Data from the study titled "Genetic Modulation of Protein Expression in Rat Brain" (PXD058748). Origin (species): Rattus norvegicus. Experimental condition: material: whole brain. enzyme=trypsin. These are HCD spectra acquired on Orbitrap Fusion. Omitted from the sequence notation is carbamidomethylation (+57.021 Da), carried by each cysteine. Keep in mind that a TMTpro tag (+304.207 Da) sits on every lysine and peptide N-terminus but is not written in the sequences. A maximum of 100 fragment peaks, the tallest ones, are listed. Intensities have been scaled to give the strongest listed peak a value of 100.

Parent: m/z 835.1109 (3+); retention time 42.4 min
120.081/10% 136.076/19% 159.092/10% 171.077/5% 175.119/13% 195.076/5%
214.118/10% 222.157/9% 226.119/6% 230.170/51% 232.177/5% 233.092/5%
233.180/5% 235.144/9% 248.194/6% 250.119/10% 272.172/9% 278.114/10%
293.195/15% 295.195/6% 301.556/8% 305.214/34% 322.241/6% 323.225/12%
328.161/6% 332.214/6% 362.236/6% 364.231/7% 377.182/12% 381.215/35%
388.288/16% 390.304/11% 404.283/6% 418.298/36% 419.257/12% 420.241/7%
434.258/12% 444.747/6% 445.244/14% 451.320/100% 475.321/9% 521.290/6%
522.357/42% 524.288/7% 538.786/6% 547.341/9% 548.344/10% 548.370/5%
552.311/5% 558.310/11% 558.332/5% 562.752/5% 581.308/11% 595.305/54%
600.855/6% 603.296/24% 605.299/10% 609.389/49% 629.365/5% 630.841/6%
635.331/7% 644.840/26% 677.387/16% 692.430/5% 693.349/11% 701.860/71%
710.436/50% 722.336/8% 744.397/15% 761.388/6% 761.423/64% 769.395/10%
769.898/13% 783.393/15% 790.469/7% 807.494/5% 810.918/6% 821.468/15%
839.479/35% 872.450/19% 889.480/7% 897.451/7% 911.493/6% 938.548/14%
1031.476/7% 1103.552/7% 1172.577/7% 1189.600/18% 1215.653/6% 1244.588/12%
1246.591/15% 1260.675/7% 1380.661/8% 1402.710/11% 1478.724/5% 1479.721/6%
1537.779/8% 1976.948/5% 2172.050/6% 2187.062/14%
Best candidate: NRADQWNVNYVETSAK - 99%
PTMs: only the fixed ones | Matched intensity: 58% | Cleavages seen: 12 of 15 | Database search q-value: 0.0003 | Protein's organism: Rattus norvegicus | Neutral mass: 2502.311 Da | Residues the ladder does not order: R2-D4, W6-N7
Peaks accounted for: 136.076 = immonium Y, 159.092 = immonium W, 214.118 = int(NV), 250.119 = int(NY-CO), 278.114 = int(NY), 305.214 = tag ion, 328.161 = int(NVN), 377.182 = int(VNY), 381.215 = b4²⁺, 419.257 = b1, 420.241 = y5²⁺, 445.244 = b5²⁺, 451.320 = y1, 522.357 = y2, 558.332 = b2-NH3, 595.305 = b7²⁺, 609.389 = y3, 629.365 = b3-NH3, 644.840 = b8²⁺, 692.430 = y4-H2O, 693.349 = b9-NH3²⁺, 701.860 = b9²⁺, 710.436 = y4, 744.397 = b4-NH3, 761.423 = b4, 783.393 = b10²⁺, 821.468 = y5-H2O, 839.479 = y5, 872.450 = b5-NH3, 889.480 = b5, 897.451 = b12²⁺, 938.548 = y6, 1172.577 = b7-NH3, 1189.600 = b7, 1215.653 = y8, 1402.710 = b9